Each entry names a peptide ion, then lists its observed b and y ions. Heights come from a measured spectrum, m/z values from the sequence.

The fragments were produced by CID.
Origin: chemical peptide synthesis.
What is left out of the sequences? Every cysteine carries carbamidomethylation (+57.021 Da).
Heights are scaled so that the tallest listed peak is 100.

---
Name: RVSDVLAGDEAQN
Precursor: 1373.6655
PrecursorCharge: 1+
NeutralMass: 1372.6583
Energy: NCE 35
peaks:
  458.236: 19  # b4
  557.304: 3  # b5
  670.388: 3  # b6
  741.425: 3  # b7
  798.447: 3  # b8
  913.474: 100  # b9
  1042.516: 21  # b10
  1113.553: 3  # b11
  1241.612: 11  # b12

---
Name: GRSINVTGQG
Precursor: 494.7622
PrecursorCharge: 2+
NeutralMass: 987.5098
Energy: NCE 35
peaks:
  204.098: 8  # y2
  214.130: 2  # b2
  261.119: 10  # y3
  362.167: 42  # y4
  364.706: 9  # b7^2
  393.217: 9  # b8^2
  414.246: 10  # b4
  457.246: 100  # b9^2
  461.235: 11  # y5
  466.251: 2  # y9^2
  528.289: 12  # b5
  575.278: 6  # y6
  627.357: 74  # b6
  728.405: 45  # b7
  775.394: 2  # y8
  785.426: 14  # b8

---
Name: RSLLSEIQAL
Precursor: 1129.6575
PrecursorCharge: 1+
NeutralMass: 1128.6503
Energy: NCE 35
peaks:
  331.198: 2  # y3
  357.224: 2  # b3
  470.309: 8  # b4
  557.341: 10  # b5
  660.356: 1  # y6
  686.383: 100  # b6
  773.440: 1  # y7
  799.467: 16  # b7
  886.524: 2  # y8
  927.526: 43  # b8
  998.563: 57  # b9

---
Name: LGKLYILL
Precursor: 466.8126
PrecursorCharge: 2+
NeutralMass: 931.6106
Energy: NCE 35
peaks:
  132.102: 2  # y1
  171.113: 2  # b2
  245.186: 38  # y2
  299.208: 16  # b3
  344.723: 6  # b6^2
  358.270: 9  # y3
  381.760: 2  # y6^2
  401.265: 84  # b7^2
  410.271: 4  # y7^2
  412.292: 8  # b4
  521.333: 4  # y4
  575.355: 18  # b5
  634.417: 3  # y5
  688.439: 74  # b6
  762.512: 6  # y6
  801.523: 100  # b7
  819.534: 7  # y7

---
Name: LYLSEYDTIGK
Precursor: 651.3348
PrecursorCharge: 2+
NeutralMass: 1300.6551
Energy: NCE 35
peaks:
  204.134: 5  # y2
  277.155: 61  # b2
  317.218: 4  # y3
  390.239: 20  # b3
  413.203: 3  # y7^2
  418.266: 7  # y4
  456.719: 4  # y8^2
  477.271: 9  # b4
  513.261: 17  # y9^2
  533.293: 11  # y5
  594.793: 20  # y10^2
  606.313: 20  # b5
  696.356: 34  # y6
  769.377: 28  # b6
  825.399: 28  # y7
  884.404: 7  # b7
  912.431: 95  # y8
  985.451: 3  # b8
  1025.515: 100  # y9
  1098.535: 8  # b9
  1155.557: 2  # b10
  1188.578: 4  # y10

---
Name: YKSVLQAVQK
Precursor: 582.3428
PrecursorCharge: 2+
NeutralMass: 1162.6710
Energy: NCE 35
peaks:
  275.171: 8  # y2
  292.166: 24  # b2
  374.240: 3  # y3
  379.198: 5  # b3
  445.277: 9  # y4
  478.266: 5  # b4
  500.811: 11  # y9^2
  573.336: 48  # y5
  591.350: 2  # b5
  686.420: 24  # y6
  719.409: 4  # b6
  785.488: 18  # y7
  790.446: 2  # b7
  872.520: 100  # y8
  889.514: 6  # b8
  1000.615: 1  # y9
  1017.573: 7  # b9

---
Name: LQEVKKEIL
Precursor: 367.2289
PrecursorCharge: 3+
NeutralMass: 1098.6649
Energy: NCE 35
peaks:
  132.102: 17  # y1
  242.150: 6  # b2
  245.186: 4  # y2
  299.682: 1  # b5^2
  315.713: 2  # y5^2
  428.250: 10  # b7^2
  429.768: 15  # y7^2
  470.261: 5  # b4
  484.792: 100  # b8^2
  493.798: 50  # y8^2
  502.324: 5  # y4
  598.356: 2  # b5
  630.419: 1  # y5

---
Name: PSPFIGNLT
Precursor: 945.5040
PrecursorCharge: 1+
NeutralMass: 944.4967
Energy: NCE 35
peaks:
  429.213: 5  # b4
  517.298: 6  # y5
  542.297: 14  # b5
  599.319: 7  # b6
  713.362: 12  # b7
  761.419: 100  # y7
  826.446: 78  # b8
  848.451: 4  # y8